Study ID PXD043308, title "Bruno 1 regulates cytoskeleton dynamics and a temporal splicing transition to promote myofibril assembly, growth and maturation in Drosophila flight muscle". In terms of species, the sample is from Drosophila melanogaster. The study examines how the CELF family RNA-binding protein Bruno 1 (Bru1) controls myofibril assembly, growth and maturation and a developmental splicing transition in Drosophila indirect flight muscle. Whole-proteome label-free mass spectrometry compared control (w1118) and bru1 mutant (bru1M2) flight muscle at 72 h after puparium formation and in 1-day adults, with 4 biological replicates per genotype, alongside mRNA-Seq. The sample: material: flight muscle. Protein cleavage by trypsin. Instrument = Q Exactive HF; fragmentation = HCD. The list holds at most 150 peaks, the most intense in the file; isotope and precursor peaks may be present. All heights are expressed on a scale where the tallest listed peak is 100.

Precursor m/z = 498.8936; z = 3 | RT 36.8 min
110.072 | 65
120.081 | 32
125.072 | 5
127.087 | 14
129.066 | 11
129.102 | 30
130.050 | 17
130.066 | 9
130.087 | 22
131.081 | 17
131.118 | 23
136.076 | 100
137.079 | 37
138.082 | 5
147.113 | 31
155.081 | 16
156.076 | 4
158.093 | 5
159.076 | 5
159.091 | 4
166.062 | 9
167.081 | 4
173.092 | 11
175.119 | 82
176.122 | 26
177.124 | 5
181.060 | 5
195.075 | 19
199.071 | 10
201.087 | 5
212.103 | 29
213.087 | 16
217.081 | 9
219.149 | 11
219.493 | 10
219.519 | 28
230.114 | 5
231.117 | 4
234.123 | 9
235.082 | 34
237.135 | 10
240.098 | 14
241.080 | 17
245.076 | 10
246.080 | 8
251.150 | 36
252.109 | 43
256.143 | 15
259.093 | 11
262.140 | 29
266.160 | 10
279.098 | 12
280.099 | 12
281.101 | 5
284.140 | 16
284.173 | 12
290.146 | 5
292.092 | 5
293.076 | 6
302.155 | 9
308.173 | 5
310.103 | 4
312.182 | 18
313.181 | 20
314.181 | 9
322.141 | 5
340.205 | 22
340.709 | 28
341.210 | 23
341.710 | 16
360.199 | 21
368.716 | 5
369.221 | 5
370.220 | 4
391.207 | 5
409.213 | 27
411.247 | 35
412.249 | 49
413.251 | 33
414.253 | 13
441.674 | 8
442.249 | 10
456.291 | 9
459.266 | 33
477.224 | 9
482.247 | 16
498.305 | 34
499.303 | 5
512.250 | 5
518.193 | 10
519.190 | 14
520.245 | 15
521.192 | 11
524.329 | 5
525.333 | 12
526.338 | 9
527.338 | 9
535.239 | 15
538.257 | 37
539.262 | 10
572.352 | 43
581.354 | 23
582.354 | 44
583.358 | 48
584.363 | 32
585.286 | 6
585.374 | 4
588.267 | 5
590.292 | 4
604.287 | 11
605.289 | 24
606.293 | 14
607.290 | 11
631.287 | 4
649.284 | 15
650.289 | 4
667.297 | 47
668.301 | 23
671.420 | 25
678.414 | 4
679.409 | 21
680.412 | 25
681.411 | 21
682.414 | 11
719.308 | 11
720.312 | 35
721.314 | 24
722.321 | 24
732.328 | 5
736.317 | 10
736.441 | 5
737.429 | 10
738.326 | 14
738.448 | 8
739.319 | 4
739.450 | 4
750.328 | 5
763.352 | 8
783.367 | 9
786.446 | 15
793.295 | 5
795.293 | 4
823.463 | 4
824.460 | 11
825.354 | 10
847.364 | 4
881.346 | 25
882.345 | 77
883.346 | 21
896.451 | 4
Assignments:
- 147.11: y1 +K
- 284.17: y2 +H
- 732.33: y6
- 847.36: y7 +D
- 252.11: b2 +NH
- 535.24: b4 +PW
- 763.35: b6 +LD
- 129.10: y1-H2O
- 130.09: y1-NH3
- 266.16: y2-H2O
- 783.37: y7-CH4SO
- 896.45: y8-CH4SO
- 235.08: b2-NH3
- 631.29: b5-NH3
- 110.07: immonium H
- 159.09: immonium W
ID: NHPWLDM(+15.99)SDVHK, probability 85%; else anything else, probability 15%
Modifications: oxidation on M7 | Molecular formula: C65H95N19O20S | Calculated mass: 1493.6721 Da | Mass error: -8.8 ppm | Bond coverage: 6 of 11 | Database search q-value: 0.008 | Protein: Polymerase (DNA-directed), delta interacting protein 2, isoform B (POLDIP2, Q8IPQ6) | Observed mass: 1493.659 Da | Stretches of unproven order: N1-H2, P3-W4, M7-V10